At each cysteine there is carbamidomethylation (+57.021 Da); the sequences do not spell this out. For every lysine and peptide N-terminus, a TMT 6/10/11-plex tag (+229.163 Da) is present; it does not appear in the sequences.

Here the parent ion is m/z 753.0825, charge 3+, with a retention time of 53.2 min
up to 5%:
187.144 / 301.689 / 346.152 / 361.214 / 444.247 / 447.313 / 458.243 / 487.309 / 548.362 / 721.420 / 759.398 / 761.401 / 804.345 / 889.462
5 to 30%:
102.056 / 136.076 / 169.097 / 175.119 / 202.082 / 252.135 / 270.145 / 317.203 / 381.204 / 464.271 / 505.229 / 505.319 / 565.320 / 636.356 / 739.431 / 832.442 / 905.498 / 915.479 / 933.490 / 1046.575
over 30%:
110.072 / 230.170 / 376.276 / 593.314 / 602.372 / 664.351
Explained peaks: y1 +K = 376.276, y2 +E = 505.319, y3 +P = 602.372, y3²⁺ = 301.689, y4 +H = 739.431, b1 +S = 317.203, b2 +F = 464.271, b3 +E = 593.314, b4 +A = 664.351, b5 +P = 761.401, b6 +A = 832.442, b7 +T = 933.490, b8 +I = 1046.575, y2-H2O = 487.309, y4-H2O = 721.420, y4-H2O²⁺ = 361.214, b7-H2O = 915.479, a3 = 565.320, a4 = 636.356, a7 = 905.498, internal AP = 169.097, internal NS = 202.082, internal PAT-H2O = 252.135, internal PAT = 270.145, imm(E) = 102.056, imm(H) = 110.072, intact tag = 230.170
Peptide candidates:
* SFEAPATINSASLHPEK (0.99)
PTMs: only the fixed ones
Chemical formula: C95[13C]8H163N23[15N]2O31
Backbone bonds with an ion: 12 of 16
Protein match: Serine-threonine kinase receptor-associated protein (Strap, Q9Z1Z2)
Neutral mass: 2256.226 Da
Order not fixed by the main ion series: N9-L13

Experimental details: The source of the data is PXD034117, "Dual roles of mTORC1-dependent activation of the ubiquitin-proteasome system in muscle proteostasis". Taxon: Mus musculus. Recorded for this sample: material: skeletal muscle. Proteolysis was carried out with trypsin. MS/MS acquired on Q Exactive HF.